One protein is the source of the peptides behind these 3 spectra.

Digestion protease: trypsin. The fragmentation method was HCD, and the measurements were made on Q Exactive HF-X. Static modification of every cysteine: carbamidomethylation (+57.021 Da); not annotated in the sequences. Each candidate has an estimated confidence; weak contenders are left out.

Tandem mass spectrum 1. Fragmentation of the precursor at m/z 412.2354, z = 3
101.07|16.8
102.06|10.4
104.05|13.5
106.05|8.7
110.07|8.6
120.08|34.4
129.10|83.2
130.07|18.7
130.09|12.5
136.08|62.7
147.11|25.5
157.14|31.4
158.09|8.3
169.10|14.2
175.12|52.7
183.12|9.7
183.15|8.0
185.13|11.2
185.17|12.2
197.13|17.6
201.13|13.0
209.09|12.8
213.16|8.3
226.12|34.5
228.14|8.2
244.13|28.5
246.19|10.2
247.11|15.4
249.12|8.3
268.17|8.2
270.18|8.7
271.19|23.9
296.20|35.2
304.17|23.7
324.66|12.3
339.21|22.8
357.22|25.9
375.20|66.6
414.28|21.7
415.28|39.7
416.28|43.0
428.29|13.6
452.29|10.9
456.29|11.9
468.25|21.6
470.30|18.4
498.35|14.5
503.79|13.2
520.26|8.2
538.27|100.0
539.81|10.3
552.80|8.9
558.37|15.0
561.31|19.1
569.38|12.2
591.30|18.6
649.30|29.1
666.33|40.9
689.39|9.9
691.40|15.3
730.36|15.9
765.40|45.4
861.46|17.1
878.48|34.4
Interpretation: LDKLVQYAER (very high, 99%)
What each peak is: 175.12 = y1, 304.17 = y2, 375.20 = y3, 538.27 = y4, 666.33 = y5, 765.40 = y6, 878.48 = y7, 503.79 = y8++, 561.31 = y9++, 357.22 = b3, 470.30 = b4, 569.38 = b5, 158.09 = y1-NH3, 520.26 = y4-H2O, 649.30 = y5-NH3, 324.66 = y5-H2O++, 861.46 = y7-NH3, 552.80 = y9-NH3++, 339.21 = b3-H2O, 452.29 = b4-H2O, 201.13 = a2, 185.17 = int LV-CO, 213.16 = int LV, 228.14 = int VQ, 244.13 = int DK, 456.29 = int DKLV, 101.07 = immonium Q, 102.06 = immonium E, 136.08 = immonium Y

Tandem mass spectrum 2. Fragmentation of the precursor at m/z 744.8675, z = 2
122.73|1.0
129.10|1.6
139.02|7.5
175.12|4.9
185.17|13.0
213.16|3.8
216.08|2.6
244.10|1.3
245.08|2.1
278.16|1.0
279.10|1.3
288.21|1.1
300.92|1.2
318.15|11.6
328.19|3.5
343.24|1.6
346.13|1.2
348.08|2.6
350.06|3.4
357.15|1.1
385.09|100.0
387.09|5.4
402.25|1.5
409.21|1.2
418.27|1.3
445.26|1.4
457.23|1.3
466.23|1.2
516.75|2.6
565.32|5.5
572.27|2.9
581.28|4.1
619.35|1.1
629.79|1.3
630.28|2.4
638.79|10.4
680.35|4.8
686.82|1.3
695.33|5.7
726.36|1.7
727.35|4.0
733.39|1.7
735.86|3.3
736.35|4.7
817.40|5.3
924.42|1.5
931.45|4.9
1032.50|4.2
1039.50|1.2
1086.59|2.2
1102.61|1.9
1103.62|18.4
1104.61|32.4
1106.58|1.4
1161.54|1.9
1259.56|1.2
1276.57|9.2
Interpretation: VIDETNHDYNLR (very high, 99%)
What each peak is: 175.12 = y1, 288.21 = y2, 402.25 = y3, 565.32 = y4, 680.35 = y5, 817.40 = y6, 409.21 = y6++, 931.45 = y7, 466.23 = y7++, 1032.50 = y8, 516.75 = y8++, 1161.54 = y9, 581.28 = y9++, 1276.57 = y10, 638.79 = y10++, 695.33 = y11++, 213.16 = b2, 328.19 = b3, 457.23 = b4, 924.42 = b8, 572.27 = y9-H2O++, 629.79 = y10-H2O++, 630.28 = y10-NH3++, 686.82 = y11-NH3++, 185.17 = a2, 735.86 = precursor-H2O++, 736.35 = precursor-NH3++, 346.13 = int DET

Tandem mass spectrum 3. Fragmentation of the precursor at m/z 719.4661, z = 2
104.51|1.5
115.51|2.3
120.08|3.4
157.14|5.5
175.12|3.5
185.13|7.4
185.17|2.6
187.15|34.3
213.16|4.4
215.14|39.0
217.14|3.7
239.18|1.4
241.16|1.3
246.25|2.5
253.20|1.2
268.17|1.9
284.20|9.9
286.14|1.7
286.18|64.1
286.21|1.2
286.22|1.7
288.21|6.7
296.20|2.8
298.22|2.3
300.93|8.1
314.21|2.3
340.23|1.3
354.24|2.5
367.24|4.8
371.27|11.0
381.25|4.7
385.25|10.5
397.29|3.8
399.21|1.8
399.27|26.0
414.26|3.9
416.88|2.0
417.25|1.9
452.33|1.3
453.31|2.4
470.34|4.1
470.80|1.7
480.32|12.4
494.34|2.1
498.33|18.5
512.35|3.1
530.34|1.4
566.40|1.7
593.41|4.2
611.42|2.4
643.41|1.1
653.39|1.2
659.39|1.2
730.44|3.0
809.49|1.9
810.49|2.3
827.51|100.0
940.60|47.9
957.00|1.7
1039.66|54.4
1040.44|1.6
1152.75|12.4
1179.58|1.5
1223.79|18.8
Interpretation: TLAIVLPSLLEIR (very high, 99%)
What each peak is: 175.12 = y1, 288.21 = y2, 417.25 = y3, 530.34 = y4, 827.51 = y7, 414.26 = y7++, 940.60 = y8, 470.80 = y8++, 1039.66 = y9, 1152.75 = y10, 1223.79 = y11, 215.14 = b2, 286.18 = b3, 399.27 = b4, 498.33 = b5, 611.42 = b6, 809.49 = y7-H2O, 268.17 = b3-H2O, 381.25 = b4-H2O, 480.32 = b5-H2O, 593.41 = b6-H2O, 187.15 = a2, 371.27 = a4, 470.34 = a5, 157.14 = int LA-CO, 185.13 = int LA, 185.17 = int IV-CO, 213.16 = int IV, 284.20 = int AIV, 296.20 = int SLL-H2O, 298.22 = int LAI, 314.21 = int SLL, 397.29 = int LAIV

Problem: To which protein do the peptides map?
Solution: Iron-containing alcohol dehydrogenase (RAK27_15485, A0AAW9K951, Carnobacterium maltaromaticum).

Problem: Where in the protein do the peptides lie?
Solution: VIDETNHDYNLR (236-247), TLAIVLPSLLEIR (290-302), LDKLVQYAER (307-316).

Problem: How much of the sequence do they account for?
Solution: The sequence coverage is 35 of 393 residues, equal to 9%.